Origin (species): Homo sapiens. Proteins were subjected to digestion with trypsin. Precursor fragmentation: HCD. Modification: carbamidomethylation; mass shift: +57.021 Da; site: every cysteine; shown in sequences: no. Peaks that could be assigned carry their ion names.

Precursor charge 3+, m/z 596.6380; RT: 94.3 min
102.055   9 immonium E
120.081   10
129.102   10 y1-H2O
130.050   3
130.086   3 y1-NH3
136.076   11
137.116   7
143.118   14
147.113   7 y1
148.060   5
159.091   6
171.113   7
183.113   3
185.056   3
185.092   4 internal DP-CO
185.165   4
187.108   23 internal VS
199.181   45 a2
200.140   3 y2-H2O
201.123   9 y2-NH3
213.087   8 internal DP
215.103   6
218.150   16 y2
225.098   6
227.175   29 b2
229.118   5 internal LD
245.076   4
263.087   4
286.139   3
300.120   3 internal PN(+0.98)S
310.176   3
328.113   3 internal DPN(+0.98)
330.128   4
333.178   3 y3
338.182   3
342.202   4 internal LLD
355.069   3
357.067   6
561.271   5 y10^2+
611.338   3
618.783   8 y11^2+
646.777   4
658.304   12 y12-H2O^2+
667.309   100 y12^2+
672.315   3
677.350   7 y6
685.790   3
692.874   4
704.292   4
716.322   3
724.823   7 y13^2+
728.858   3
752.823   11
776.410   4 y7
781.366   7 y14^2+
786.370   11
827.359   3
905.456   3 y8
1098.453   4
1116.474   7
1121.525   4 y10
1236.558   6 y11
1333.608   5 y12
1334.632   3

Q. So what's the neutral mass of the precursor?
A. In daltons, 1786.892, from (m/z − 1.00728) × 3.

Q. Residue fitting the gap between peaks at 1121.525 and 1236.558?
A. The observed gap, 115.033, agrees with the residue mass of asparagine (N) with deamidation, 115.027.

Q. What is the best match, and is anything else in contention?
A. ILLDPN(+0.98)SEEVSEKDAK (99%)

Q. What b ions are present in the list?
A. b2.